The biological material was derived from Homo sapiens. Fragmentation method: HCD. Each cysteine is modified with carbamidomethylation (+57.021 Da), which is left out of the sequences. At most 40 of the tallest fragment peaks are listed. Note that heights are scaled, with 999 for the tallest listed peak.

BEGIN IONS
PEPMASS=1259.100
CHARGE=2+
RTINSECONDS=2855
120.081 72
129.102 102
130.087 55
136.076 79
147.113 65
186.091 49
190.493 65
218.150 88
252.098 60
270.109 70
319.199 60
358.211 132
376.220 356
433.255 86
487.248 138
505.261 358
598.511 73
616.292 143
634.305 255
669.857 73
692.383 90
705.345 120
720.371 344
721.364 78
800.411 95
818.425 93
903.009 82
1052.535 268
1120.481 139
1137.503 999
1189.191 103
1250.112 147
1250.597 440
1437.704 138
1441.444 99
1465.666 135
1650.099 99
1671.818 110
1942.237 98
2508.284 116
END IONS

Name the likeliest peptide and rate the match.
RYIGTEGGGMDQSISFLAEEGTAK (near certain, 99%)

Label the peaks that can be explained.
120.08 Imm-F, 129.10 y1-H2O, 130.09 y1-NH3, 136.08 Imm-Y, 147.11 y1, 218.15 y2, 319.20 y3, 358.21 y4-H2O, 376.22 y4, 433.26 b3, 487.25 y5-H2O, 505.26 y5, 616.29 y6-H2O, 634.31 y6, 705.35 y7, 720.37 b6, 800.41 y8-H2O, 818.43 y8, 1052.54 y10, 1120.48 b11-NH3, 1137.50 b11, 1250.11 parent-H2O(2+), 1250.60 parent-NH3(2+), 1465.67 b14

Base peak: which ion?
The annotation at m/z 1137.503 is b11, which stands for the first 11 residues (RYIGTEGGGMD), charge 1+.